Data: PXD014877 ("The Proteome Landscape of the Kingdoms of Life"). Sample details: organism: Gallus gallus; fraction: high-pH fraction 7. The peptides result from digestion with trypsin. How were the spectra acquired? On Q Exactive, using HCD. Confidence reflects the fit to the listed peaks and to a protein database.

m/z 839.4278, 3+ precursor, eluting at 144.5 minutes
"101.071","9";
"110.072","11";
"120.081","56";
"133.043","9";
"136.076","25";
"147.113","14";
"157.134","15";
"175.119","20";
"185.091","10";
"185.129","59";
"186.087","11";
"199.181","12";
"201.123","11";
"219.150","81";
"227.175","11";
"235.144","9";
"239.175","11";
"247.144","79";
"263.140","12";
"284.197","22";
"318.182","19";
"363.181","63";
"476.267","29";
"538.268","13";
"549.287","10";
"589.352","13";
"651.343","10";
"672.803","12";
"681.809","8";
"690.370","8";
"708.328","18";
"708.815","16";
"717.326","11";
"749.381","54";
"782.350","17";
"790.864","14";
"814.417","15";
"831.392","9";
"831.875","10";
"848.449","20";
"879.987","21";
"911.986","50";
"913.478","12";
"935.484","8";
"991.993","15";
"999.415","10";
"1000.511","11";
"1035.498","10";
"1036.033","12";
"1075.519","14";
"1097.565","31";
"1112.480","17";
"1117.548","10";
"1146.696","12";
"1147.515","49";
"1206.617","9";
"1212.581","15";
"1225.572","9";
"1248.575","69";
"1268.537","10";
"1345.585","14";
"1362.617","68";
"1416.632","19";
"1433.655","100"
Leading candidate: IAVYSC[Carbamidomethyl]PFDGM[Oxidation]ITETK[Carbamidomethyl]GTVLIK
P(correct): 30%
Competing matches: something unlisted (70%)
Neutral mass: 2515.262 Da
Identified fragments: 185.13 (b2) | 120.08 (F immonium) | 911.99 (y16^2) | 136.08 (Y immonium) | 284.20 (b3) | 879.99 (y16-64^2) | 157.13 (a2) | 991.99 (y17^2) | 147.11 (y1) | 133.04 (C(cam) immonium)